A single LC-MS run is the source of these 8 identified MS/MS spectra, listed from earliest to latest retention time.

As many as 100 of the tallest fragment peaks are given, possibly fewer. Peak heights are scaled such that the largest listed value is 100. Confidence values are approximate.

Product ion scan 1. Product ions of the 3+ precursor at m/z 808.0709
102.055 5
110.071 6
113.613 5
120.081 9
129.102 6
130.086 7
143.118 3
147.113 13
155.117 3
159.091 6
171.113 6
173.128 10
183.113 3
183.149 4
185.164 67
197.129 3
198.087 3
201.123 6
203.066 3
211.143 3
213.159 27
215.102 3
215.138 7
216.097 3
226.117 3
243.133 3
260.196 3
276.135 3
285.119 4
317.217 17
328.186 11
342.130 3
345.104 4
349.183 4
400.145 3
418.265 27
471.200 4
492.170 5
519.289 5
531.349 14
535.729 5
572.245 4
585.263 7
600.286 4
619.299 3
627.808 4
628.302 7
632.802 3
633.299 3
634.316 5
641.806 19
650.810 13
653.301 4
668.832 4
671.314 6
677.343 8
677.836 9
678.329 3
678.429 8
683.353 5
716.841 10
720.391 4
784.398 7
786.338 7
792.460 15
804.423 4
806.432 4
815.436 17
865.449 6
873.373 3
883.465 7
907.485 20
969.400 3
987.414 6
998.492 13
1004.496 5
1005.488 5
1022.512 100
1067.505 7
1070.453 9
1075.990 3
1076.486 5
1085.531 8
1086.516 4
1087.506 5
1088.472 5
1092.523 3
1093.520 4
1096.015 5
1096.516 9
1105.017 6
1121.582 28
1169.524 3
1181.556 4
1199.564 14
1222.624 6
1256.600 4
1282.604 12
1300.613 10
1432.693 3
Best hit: LVDFAHTVDSNTVDDNFLTGLK picked at isotope +1 (confidence 99%)
Modified residues: none
Monoisotopic mass: 2420.1860 Da
Matched intensity: 70%
Bond coverage: 17 of 21
Fragment assignments: 1022.51 [y9]; 185.16 [a2]; 1121.58 [y10]; 213.16 [b2]; 418.27 [y4]; 907.49 [y8]; 641.81 [b12-H2O 2+]; 317.22 [y3]; 792.46 [y7]; 531.35 [y5]; 1199.56 [b11]; 147.11 [y1]; 650.81 [b12 2+]; 998.49 [b9]; 1282.60 [b12-H2O]; 328.19 [b3]; 1300.61 [b12]; 1096.52 [y20-NH3 2+]; 120.08 [immonium F]; 1085.53 [b10]; 883.47 [b8]; 215.14 [LT internal]; 784.40 [b7]; 130.09 [y1-NH3]; 1067.51 [b10-H2O]; 171.11 [GL internal]; 129.10 [y1-H2O]; 201.12 [y4-NH3 2+]; 1222.62 [y11]; 865.45 [b8-H2O]; 1105.02 [y20 2+]; 110.07 [immonium H]; 1005.49 [y9-NH3]; 1096.02 [y20-H2O 2+]; 492.17 [DDNF internal]; 1004.50 [y9-H2O]; 683.35 [b6]; 345.10 [DDN internal]; 471.20 [DFAH internal]; 600.29 [b11 2+]; 1181.56 [b11-H2O]; 197.13 [LT-H2O internal]; 216.10 [NT internal]; 198.09 [NT-H2O internal]; 203.07 [DS internal]; 260.20 [y2]; 215.10 [VD internal]; 143.12 [GL-CO internal]

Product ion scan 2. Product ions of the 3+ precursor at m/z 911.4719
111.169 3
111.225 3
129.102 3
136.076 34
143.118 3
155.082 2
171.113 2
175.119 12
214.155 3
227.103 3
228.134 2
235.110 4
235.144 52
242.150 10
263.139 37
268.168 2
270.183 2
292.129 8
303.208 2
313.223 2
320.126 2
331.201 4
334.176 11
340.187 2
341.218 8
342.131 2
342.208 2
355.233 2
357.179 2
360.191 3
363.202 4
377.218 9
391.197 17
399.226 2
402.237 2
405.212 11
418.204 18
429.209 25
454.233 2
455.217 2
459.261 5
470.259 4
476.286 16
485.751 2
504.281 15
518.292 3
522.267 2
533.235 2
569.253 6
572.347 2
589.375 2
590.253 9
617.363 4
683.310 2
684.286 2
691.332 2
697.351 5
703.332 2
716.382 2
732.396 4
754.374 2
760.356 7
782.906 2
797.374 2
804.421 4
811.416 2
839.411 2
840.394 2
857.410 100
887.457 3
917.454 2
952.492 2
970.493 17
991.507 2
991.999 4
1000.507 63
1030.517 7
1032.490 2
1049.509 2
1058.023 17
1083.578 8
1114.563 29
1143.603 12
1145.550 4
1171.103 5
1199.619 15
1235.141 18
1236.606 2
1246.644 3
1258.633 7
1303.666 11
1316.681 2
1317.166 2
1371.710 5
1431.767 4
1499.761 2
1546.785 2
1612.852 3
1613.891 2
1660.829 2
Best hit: VYAGIIDPELNDKGYIIPGLGDAGDR picked at isotope +1 (confidence 99%)
Modified residues: none
Monoisotopic mass: 2730.3865 Da
Matched intensity: 82%
Bond coverage: 21 of 25
Fragment assignments: 857.41 [y9]; 1000.51 [y19 2+]; 235.14 [a2]; 263.14 [b2]; 136.08 [immonium Y]; 1114.56 [y21 2+]; 429.21 [y9 2+]; 418.20 [y4]; 1235.14 [y24 2+]; 970.49 [y10]; 1058.02 [y20 2+]; 391.20 [b4]; 476.29 [a5]; 504.28 [b5]; 1199.62 [y23 2+]; 175.12 [y1]; 1303.67 [y13]; 405.21 [YAGI internal]; 334.18 [b3]; 242.15 [AGI internal]; 590.25 [y6]; 1083.58 [y11]; 292.13 [YAG internal]; 760.36 [y8]; 569.25 [PELND internal]; 697.35 [PELNDK internal]; 1171.10 [y22 2+]; 1431.77 [y14]; 992.00 [y19-NH3 2+]; 363.20 [a4]; 732.40 [b7]; 617.36 [b6]; 887.46 [y17 2+]; 1246.64 [y12]; 143.12 [GI-CO internal]; 227.10 [PE internal]; 1546.79 [y15]; 485.75 [y10 2+]; 703.33 [y7]; 1660.83 [y16]; 342.13 [DPE internal]; 171.11 [GI internal]; 991.51 [y19-H2O 2+]; 228.13 [LN internal]; 355.23 [AGII internal]; 155.08 [PG internal]; 716.38 [y14 2+]; 340.19 [PEL internal]; 1049.51 [y20-NH3 2+]; 357.18 [ELN internal]; 589.38 [a6]; 533.24 [y5]; 952.49 [y10-H2O]; 399.23 [GIID internal]; 268.17 [IPG internal]

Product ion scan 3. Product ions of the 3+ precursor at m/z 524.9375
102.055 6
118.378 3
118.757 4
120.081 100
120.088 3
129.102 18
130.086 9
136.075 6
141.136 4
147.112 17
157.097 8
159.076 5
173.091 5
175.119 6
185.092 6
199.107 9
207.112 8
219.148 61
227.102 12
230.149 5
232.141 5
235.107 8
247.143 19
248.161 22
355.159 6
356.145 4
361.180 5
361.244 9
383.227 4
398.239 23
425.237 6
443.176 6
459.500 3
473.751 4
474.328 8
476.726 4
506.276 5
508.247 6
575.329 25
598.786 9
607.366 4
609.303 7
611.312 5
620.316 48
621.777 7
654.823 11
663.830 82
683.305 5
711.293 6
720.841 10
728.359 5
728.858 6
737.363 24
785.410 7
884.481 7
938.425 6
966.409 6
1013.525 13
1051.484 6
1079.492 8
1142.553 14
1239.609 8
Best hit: VFSPEEVSAMILTK with a sodium ion in place of a proton (+21.982 Da) (unlocalised) (confidence 90%)
Organism: Marchantia polymorpha
Fragment assignments: 120.08 [immonium F]; 663.83 [y12 2+]; 219.15 [a2]; 620.32 [y11 2+]; 737.36 [y13 2+]; 248.16 [y2]; 247.14 [b2]; 129.10 [y1-H2O]; 147.11 [y1]; 1013.53 [y9]; 227.10 [PE internal]; 654.82 [y12-H2O 2+]; 361.24 [y3]; 130.09 [y1-NH3]; 199.11 [PE-CO internal]; 474.33 [y4]; 207.11 [FS-CO internal]; 157.10 [SP-CO internal]; 1239.61 [y11]; 235.11 [FS internal]; 185.09 [SP internal]; 102.06 [immonium E]; 711.29 [b6]; 728.86 [y13-NH3 2+]; 230.15 [y2-H2O]; 728.36 [y13-H2O 2+]; 611.31 [y11-H2O 2+]; 159.08 [SA internal]

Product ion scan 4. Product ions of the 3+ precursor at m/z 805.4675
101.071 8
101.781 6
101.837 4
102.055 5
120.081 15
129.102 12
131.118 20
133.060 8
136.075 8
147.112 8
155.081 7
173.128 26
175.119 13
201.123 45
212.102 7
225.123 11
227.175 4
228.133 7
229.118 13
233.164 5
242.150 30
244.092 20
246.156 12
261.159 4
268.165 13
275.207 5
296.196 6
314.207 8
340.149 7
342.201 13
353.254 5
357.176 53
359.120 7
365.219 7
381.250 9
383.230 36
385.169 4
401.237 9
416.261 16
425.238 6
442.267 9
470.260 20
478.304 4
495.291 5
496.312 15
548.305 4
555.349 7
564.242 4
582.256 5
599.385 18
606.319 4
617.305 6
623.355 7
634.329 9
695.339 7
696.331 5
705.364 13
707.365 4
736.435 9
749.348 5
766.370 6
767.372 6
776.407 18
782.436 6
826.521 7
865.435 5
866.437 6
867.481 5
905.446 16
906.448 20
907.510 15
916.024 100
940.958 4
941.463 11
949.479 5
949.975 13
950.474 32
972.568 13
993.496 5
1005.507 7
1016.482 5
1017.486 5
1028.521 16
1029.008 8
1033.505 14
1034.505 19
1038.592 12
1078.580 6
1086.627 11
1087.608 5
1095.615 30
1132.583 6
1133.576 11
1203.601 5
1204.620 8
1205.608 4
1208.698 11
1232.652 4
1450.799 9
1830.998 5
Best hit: LQDLLPGIINQLGPDNLPNLKK picked at isotope +1 (confidence 99%)
Modified residues: none
Monoisotopic mass: 2412.3740 Da
Matched intensity: 39%
Bond coverage: 12 of 21
Organism: Marchantia polymorpha
Fragment assignments: 916.02 [y17 2+]; 357.18 [b3]; 242.15 [b2]; 1095.62 [y10]; 470.26 [b4]; 599.39 [y5]; 907.51 [y17-NH3 2+]; 972.57 [y18 2+]; 342.20 [DLL internal]; 268.17 [LPG internal]; 129.10 [y1-H2O]; 1038.59 [y9]; 1208.70 [y11]; 225.12 [b2-NH3]; 1086.63 [y20 2+]; 1450.80 [y13]; 381.25 [LLPG internal]; 442.27 [a4]; 101.07 [immonium Q]; 147.11 [y1]; 826.52 [y7]; 623.36 [PGIINQ internal]; 340.15 [b3-NH3]; 1078.58 [y10-NH3]; 495.29 [PGIIN internal]; 275.21 [y2]; 548.31 [y10 2+]

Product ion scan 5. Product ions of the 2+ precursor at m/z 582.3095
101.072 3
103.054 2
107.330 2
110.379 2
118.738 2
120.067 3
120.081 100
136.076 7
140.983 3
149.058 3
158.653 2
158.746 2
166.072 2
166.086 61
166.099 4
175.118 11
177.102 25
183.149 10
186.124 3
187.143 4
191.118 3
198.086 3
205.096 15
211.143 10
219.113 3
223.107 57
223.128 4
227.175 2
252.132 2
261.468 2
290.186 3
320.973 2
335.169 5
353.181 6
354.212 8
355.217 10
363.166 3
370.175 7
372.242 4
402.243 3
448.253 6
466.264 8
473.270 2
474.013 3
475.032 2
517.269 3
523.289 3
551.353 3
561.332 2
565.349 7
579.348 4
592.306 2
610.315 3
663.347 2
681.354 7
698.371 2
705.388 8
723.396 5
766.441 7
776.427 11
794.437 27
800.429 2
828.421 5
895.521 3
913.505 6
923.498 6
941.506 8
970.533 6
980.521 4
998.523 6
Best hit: LPPGTIGSAFGF (confidence 99%)
Modified residues: none
Monoisotopic mass: 1162.6023 Da
Matched intensity: 71%
Bond coverage: 7 of 11
Termini: one end was not made by the enzyme
Fragment assignments: 120.08 [immonium F]; 166.09 [y1]; 223.11 [y2]; 794.44 [b9]; 205.10 [y2-H2O]; 776.43 [b9-H2O]; 211.14 [b2]; 183.15 [a2]; 705.39 [b8-H2O]; 941.51 [b10]; 466.26 [b5]; 370.18 [y3]; 766.44 [a9]; 353.18 [PPGT internal]; 998.52 [b11]; 923.50 [b10-H2O]; 913.51 [a10]; 970.53 [a11]; 448.25 [b5-H2O]; 723.40 [b8]; 579.35 [b6]; 980.52 [b11-H2O]; 191.12 [AF-CO internal]; 523.29 [PPGTIG internal]; 219.11 [AF internal]; 551.35 [a6]; 363.17 [GSAF internal]; 290.19 [b3-H2O]; 252.13 [PPG internal]; 561.33 [b6-H2O]

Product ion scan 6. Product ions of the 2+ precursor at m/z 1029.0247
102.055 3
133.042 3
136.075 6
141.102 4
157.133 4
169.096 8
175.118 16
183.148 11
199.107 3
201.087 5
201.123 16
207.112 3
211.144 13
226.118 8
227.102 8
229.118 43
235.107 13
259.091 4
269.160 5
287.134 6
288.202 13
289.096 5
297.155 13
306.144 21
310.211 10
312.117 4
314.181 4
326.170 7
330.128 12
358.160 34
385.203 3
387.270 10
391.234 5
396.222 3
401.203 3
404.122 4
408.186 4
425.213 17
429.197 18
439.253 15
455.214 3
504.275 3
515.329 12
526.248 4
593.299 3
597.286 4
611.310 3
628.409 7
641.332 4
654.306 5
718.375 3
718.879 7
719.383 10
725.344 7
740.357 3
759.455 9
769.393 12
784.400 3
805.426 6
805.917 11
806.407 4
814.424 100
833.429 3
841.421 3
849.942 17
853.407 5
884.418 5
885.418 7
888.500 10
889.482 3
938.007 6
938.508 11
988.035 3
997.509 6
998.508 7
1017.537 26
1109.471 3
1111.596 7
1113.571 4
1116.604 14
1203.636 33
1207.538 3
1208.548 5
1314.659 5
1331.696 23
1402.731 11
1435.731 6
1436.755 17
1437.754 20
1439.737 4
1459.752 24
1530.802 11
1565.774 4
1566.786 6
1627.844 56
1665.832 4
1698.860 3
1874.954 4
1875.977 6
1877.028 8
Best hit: VEEAPAGAQSVEEMLQVLR picked at isotope +1 (confidence 99%)
Modified residues: none
Monoisotopic mass: 2055.0307 Da
Matched intensity: 64%
Bond coverage: 17 of 18
Fragment assignments: 814.42 [y15 2+]; 1627.84 [y15]; 229.12 [b2]; 358.16 [b3]; 1203.64 [y10]; 1017.54 [y8]; 1459.75 [y13]; 1331.70 [y11]; 429.20 [b4]; 425.21 [PAGAQ internal]; 849.94 [y16 2+]; 175.12 [y1]; 201.12 [a2]; 1116.60 [y9]; 288.20 [y2]; 297.16 [APAG internal]; 515.33 [y4]; 330.13 [EEA internal]; 1402.73 [y12]; 805.92 [y15-NH3 2+]; 1530.80 [y14]; 888.50 [y7]; 387.27 [y3]; 759.46 [y6]; 226.12 [PAG internal]; 169.10 [AP internal]; 628.41 [y5]; 725.34 [b8]; 287.13 [AQS internal]; 805.43 [y15-H2O 2+]; 1314.66 [y11-NH3]; 201.09 [EA internal]; 853.41 [b9]; 654.31 [b7]; 141.10 [AP-CO internal]; 312.12 [EEA-H2O internal]; 526.25 [b5]; 597.29 [b6]; 259.09 [EE internal]; 102.06 [immonium E]; 401.20 [a4]

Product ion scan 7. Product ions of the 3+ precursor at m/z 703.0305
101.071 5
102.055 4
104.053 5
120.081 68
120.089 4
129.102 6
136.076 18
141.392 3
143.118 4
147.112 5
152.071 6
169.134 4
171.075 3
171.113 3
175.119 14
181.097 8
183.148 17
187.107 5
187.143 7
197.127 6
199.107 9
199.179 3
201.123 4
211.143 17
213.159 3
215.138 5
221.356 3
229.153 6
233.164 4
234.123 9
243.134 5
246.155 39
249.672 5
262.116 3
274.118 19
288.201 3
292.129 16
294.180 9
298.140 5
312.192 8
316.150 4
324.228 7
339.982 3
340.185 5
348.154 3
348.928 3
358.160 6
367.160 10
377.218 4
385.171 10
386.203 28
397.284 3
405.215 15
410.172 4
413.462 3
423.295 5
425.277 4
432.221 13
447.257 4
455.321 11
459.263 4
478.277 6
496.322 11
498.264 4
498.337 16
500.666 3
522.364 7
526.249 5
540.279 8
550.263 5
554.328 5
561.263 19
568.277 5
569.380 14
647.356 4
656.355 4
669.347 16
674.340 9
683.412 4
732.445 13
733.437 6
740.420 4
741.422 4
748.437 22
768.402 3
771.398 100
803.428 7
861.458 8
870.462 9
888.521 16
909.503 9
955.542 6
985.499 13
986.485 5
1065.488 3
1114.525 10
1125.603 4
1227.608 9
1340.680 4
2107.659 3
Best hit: GSFLYPTIIEDVPLEADAR picked at isotope +1 (confidence 99%)
Modified residues: none
Monoisotopic mass: 2105.0681 Da
Matched intensity: 62%
Bond coverage: 15 of 18
Fragment assignments: 771.40 [y7]; 120.08 [immonium F]; 246.16 [y2]; 386.20 [y7 2+]; 561.26 [y5]; 274.12 [b3-H2O]; 136.08 [immonium Y]; 211.14 [PL internal]; 183.15 [PL-CO internal]; 292.13 [b3]; 669.35 [PTIIED internal]; 405.22 [b4]; 175.12 [y1]; 985.50 [y9]; 432.22 [y4]; 1114.53 [y10]; 674.34 [y6]; 1227.61 [y11]; 199.11 [PT internal]; 870.46 [y8]; 294.18 [PTI-H2O internal]; 540.28 [a5]; 312.19 [PTI internal]; 861.46 [b8-H2O]; 181.10 [y3 2+]; 187.14 [TI-CO internal]; 358.16 [IED internal]; 197.13 [VP internal]; 568.28 [b5]; 243.13 [IE internal]; 526.25 [PLEAD internal]; 550.26 [b5-H2O]; 340.19 [PLE internal]; 215.14 [TI internal]; 169.13 [VP-CO internal]; 1340.68 [y12]; 425.28 [PTII internal]; 377.22 [a4]; 102.06 [immonium E]; 171.11 [PT-CO internal]

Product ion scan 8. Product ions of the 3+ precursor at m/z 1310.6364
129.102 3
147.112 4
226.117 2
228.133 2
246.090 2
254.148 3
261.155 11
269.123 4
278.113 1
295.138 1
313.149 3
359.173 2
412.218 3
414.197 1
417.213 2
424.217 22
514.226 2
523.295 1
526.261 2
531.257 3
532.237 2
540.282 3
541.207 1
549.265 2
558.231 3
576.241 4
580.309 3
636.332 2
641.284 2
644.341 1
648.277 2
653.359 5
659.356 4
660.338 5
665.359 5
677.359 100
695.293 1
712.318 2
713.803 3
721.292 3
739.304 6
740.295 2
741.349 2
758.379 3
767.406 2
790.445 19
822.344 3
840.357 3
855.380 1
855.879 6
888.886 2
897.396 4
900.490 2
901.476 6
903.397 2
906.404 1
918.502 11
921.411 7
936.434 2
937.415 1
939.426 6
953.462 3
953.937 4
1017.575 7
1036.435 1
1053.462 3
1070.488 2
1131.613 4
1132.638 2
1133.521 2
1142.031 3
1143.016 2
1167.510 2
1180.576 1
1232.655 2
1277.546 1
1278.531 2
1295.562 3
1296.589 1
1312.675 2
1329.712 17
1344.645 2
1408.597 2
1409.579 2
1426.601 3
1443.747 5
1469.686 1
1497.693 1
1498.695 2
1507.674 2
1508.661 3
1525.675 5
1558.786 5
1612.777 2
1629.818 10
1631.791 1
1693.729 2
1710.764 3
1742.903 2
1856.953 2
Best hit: MGGTTQYTVNNQMVNATLM(+15.99)NIADNPTNVQLPGVYNK picked at isotope +2 (confidence 90%)
Modified residues: oxidation on M19
Monoisotopic mass: 3926.8601 Da
Matched intensity: 79%
Bond coverage: 27 of 35
Fragment assignments: 677.36 [y6]; 424.22 [y3]; 790.45 [y7]; 1329.71 [y12]; 918.50 [y8]; 261.16 [y2]; 1629.82 [y15]; 921.41 [b9-H2O]; 1017.58 [y9]; 901.48 [y8-NH3]; 939.43 [b9]; 739.30 [b7]; 1443.75 [y13]; 1558.79 [y14]; 1525.68 [b14]; 665.36 [y12 2+]; 660.34 [y6-NH3]; 653.36 [PTNVQL internal]; 1131.61 [y10]; 576.24 [b6]; 147.11 [y1]; 1295.56 [b12]; 531.26 [PGVYN internal]; 1053.46 [b10]; 840.36 [b8]; 822.34 [b8-H2O]; 721.29 [b7-H2O]; 1508.66 [b14-NH3]; 1426.60 [b13]; 129.10 [y1-H2O]; 412.22 [PTNV internal]; 580.31 [y5]; 254.15 [PGV internal]; 1710.76 [b16]; 558.23 [b6-H2O]; 313.15 [NPT internal]; 417.21 [PGVY internal]; 246.09 [b3]; 359.17 [QMV internal]; 228.13 [NI internal]; 1856.95 [y17]; 1167.51 [b11]; 1278.53 [b12-NH3]; 1409.58 [b13-NH3]; 1742.90 [y16]; 1507.67 [b14-H2O]; 1232.66 [y11]; 1612.78 [y15-NH3]; 1693.73 [b16-NH3]; 1408.60 [b13-H2O]; 1312.68 [y12-NH3]; 295.14 [NPT-H2O internal]; 1036.44 [b10-NH3]; 278.11 [YN internal]; 1277.55 [b12-H2O]; 414.20 [NIAD internal]

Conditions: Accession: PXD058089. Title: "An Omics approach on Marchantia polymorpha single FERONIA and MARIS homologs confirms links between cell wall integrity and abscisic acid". Organism of origin: Marchantia polymorpha. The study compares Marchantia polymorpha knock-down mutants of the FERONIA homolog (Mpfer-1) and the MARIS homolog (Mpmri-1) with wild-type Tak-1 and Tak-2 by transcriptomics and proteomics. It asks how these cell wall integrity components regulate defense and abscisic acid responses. Sample details: run type: fraction series; material: thallus with rhizoids; pooled conditions: Tak-1, Tak-2, Mpfer-1, Mpmri-1; extract: strong cation exchange fractionation; fraction: SCX fraction 7. Enzyme: trypsin. Spectra were recorded on Q Exactive Plus using HCD fragmentation.